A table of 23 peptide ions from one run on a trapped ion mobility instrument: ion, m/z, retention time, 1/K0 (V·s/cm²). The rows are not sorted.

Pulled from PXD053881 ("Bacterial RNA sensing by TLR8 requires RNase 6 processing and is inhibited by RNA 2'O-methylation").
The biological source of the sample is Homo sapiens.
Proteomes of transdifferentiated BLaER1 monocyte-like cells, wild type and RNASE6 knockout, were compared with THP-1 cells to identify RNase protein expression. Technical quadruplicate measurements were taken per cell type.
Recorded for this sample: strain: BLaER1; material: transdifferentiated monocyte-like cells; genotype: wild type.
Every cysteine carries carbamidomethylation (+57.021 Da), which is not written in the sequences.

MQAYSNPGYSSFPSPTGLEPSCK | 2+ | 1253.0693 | 66.8 min | 1.262
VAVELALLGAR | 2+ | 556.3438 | 71.5 min | 0.869
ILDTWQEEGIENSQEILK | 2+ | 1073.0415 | 74.9 min | 1.166
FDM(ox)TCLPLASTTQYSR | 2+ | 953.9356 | 61.6 min | 1.104
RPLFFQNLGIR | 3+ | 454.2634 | 65.6 min | 0.766
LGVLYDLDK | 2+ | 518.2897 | 57.7 min | 0.852
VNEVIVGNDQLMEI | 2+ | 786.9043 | 82.1 min | 1.041
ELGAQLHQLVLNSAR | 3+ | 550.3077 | 61.4 min | 0.821
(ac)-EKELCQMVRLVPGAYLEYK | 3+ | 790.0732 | 92.1 min | 0.929
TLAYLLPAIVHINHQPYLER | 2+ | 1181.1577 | 78.6 min | 1.355
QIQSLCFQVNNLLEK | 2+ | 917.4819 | 78.1 min | 1.117
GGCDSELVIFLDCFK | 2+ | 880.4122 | 89.5 min | 1.085
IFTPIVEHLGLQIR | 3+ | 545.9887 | 76.1 min | 0.853
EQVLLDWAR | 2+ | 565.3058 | 66.2 min | 0.884
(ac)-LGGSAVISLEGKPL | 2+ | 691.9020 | 75.2 min | 1.052
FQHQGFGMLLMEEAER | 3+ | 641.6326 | 71.0 min | 0.839
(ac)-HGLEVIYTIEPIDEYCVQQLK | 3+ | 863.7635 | 87.2 min | 0.954
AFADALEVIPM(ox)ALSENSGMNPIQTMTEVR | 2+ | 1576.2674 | 93.5 min | 1.482
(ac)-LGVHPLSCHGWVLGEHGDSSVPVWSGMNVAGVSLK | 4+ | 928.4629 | 84.4 min | 0.973
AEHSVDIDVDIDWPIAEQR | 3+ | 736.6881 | 77.0 min | 0.886
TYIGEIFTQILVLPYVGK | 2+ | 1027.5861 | 95.2 min | 1.198
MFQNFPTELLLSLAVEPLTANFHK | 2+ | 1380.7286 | 95.2 min | 1.528
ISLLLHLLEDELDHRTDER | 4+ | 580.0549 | 84.6 min | 0.818